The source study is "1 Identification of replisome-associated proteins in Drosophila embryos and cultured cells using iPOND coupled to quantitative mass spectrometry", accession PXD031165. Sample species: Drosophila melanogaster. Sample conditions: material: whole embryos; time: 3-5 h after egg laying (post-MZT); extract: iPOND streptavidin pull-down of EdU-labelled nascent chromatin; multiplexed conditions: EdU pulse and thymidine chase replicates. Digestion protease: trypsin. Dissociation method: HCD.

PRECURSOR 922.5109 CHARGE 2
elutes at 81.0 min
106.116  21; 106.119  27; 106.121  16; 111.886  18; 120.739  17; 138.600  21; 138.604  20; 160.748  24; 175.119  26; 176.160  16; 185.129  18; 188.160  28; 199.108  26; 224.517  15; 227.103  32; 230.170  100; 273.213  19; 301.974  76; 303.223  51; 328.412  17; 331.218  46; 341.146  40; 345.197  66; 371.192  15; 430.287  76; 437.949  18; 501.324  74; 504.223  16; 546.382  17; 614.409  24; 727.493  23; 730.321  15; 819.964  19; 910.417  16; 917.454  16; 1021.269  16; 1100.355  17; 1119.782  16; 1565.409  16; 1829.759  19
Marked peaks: 175.119 y1 +R, 917.454 y8, 331.218 b1 +(tmt)-T, 430.287 b2 +V, 501.324 b3 +A, 614.409 b4 +I, 727.493 b5 +I, 504.223 y4-17, 730.321 y6-17, 303.223 a1, 341.146 internal-PEN, 371.192 internal-IAEG, 230.170 whole tag
Ranked matches: {"(tmt)-TVAIIAEGIPENMTR": "high, 99%"}
Modified residues: a TMT 6/10/11-plex tag on the N-terminus | Monoisotopic mass: 1843.0076 Da | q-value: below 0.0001